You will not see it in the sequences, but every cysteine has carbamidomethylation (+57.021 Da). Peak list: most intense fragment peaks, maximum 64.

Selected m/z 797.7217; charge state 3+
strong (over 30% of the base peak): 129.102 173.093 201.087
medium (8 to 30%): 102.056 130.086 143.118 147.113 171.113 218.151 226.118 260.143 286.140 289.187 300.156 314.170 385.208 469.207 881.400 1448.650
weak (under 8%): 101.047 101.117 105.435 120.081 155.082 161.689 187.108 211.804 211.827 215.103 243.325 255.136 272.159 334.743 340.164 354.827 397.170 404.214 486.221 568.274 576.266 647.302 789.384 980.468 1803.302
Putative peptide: AEVADVVMKPQNEVSFAGDDAAK
Reliability: 0.99
Close rivals: none
Molecular formula: C102H163N27O37S
Calculated monoisotopic mass: 2390.1424 Da
Precursor mass error: +0.4 ppm
Share of listed intensity explained: 89%
Backbone bonds with an ion: 12 of 22
Organism: Cupriavidus necator
Explained peaks:
- y1, 147.113
- y2, 218.151
- y3, 289.187
- y4, 404.214
- y6, 576.266
- y7, 647.302
- y9, 881.400
- y10, 980.468
- y14, 1448.650
- b2, 201.087
- b3, 300.156
- b5, 486.221
- y1-18, 129.102
- y1-17, 130.086
- a2, 173.093
- a3, 272.159
- internal-VA-28, 143.118
- internal-VA, 171.113
- internal-VS, 187.108
- internal-DV, 215.103
- internal-PQ, 226.118
- internal-MK, 260.143
- internal-VAD, 286.140
- internal-DVV, 314.170
- internal-PQN, 340.164
- internal-VADV, 385.208
- internal-PQNE, 469.207
- internal-PQNEV, 568.274
- imm E, 102.056
- imm F, 120.081

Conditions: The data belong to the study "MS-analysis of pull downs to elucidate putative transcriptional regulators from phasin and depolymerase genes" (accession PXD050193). In terms of species, the sample is from Cupriavidus necator H16. Sample details: strain: Re2058/pCB113 (derived from H16); material: promoter pull-down eluate from crude protein extract; medium: mineral salts medium with canola oil and urea; treatment: promoter DNA pull-down. The protease here was trypsin. Instrument: Q Exactive HF. Fragment peaks have been charge-reduced to 1+ wherever their charge could be determined.